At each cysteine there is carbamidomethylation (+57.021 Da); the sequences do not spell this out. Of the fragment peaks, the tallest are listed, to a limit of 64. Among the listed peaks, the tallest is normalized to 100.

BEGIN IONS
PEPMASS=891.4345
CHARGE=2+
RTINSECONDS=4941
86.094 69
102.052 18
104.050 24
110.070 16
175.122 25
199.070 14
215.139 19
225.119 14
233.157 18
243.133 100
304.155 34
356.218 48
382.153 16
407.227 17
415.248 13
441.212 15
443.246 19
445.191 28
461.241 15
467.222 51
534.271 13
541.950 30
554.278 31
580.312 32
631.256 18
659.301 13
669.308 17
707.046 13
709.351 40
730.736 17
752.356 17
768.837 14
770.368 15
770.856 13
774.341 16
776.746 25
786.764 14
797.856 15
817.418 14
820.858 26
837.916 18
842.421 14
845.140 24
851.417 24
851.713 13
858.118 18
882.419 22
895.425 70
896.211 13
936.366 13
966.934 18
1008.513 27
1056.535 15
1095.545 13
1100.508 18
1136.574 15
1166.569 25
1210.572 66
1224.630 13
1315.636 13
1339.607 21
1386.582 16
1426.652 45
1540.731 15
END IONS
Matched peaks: -
Match: unidentified

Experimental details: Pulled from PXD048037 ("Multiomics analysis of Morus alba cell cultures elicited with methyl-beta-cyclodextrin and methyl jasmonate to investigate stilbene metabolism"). Organism of origin: Morus alba. Sample conditions: material: suspension culture cells; extract: total protein, phenol extraction, tryptic digest. Digestion was done with trypsin. MS2 spectra: CID, acquired on 6550 iFunnel Q-TOF LC/MS.